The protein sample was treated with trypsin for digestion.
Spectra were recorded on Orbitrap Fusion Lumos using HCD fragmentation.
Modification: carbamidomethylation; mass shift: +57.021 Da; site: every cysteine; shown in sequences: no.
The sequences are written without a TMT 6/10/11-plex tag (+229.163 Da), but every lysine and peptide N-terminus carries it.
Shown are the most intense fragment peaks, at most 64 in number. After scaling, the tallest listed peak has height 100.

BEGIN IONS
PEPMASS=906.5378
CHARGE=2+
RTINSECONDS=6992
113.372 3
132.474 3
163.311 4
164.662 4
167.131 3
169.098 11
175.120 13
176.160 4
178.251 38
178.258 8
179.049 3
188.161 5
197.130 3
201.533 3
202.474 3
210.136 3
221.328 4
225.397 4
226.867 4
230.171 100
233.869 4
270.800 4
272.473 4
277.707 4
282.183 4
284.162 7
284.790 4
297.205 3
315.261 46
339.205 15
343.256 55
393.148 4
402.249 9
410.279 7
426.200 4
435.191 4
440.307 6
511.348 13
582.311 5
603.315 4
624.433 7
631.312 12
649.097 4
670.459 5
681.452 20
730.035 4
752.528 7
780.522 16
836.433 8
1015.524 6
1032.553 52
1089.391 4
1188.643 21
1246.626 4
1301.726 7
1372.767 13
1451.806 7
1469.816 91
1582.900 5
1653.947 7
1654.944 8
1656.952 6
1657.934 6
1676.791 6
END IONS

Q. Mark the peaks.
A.
  169.098 internal-PA
  175.120 y1
  197.130 internal-VP
  230.171 whole tag
  282.183 internal-PAL
  284.162 internal-PVS
  315.261 a1
  339.205 internal-PALG
  343.256 b1
  402.249 y3
  435.191 internal-SFAE
  440.307 b2
  511.348 b3
  624.433 b4
  631.312 internal-PVSFAE
  681.452 b5
  752.528 a6
  780.522 b6
  836.433 y7
  1015.524 y9-NH3
  1032.553 y9
  1188.643 y11
  1301.726 y12
  1372.767 y13
  1451.806 y14-H2O
  1469.816 y14

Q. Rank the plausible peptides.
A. LPALGVPVSFAEINR
P(correct): 99%
Runners-up: none in contention

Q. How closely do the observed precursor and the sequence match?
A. Calculated m/z: 906.5327; error: +5.6 ppm.

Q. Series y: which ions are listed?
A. y1, y3, y7, y9, y11, y12, y13 and y14.

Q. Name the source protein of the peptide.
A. Pyruvate phosphate dikinase PEP/pyruvate-binding (Dhaf_1046, B8FZN2), residues 748 to 762.

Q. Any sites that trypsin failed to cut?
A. None present.